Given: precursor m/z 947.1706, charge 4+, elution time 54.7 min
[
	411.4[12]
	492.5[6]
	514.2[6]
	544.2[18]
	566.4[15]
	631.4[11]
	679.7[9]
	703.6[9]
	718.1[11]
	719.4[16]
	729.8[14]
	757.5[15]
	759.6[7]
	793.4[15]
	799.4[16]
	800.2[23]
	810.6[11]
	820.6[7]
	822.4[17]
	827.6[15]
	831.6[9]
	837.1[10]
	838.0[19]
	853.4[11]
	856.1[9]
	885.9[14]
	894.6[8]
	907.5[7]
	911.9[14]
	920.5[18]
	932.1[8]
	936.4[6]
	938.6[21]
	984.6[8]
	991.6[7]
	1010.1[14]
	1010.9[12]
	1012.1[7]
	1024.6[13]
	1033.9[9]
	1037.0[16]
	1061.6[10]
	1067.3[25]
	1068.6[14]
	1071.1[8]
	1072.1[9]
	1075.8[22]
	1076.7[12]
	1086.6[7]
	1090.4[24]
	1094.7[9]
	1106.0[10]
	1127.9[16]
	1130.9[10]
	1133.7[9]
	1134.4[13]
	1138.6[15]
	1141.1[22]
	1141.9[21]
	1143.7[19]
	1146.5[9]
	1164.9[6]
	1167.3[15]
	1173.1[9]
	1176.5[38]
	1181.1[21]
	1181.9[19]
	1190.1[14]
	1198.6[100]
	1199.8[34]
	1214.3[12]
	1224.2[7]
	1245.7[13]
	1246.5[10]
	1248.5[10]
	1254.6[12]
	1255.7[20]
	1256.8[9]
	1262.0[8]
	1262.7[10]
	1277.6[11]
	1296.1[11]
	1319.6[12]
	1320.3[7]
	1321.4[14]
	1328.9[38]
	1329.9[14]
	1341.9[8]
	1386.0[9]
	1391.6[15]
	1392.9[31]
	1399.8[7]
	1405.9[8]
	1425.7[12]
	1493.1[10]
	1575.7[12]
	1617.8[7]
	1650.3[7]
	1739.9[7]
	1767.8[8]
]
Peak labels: {"703.6": "y6", "1262.7": "y10", "1617.8": "y13 +HAF", "1141.1": "y19++", "1254.6": "y21++ +IN", "885.9": "y22+++ +F", "1392.9": "y23++ +E", "759.6": "b7", "1277.6": "b11", "991.6": "b17++", "1262.0": "b22++", "1071.1": "b27+++", "1391.6": "y11-H2O", "514.2": "b5-NH3"}
Candidate: KTGDEEVNQEFINM(+15.99)NESDAHAFDEEWQSEVLK selected as M+1 (confidence 0.75) / KTGDEEVNQEFIN(+0.98)M(+15.99)NESDAHAFDEEWQSEVLK (confidence 0.10)
The 1 Da shift has two readings: isotope or deamidation.
Protein match: Myeloid leukemia factor 1 (MLF1, P58340)
Protein's organism: Homo sapiens
Observed mass: 3784.653 Da (M+1 peak)

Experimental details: Taxon: Homo sapiens. The enzyme used for digestion was trypsin. Note that the data were acquired on LTQ Orbitrap Velos with CID fragmentation. The fragment scans are low resolution (about ±0.5 m/z).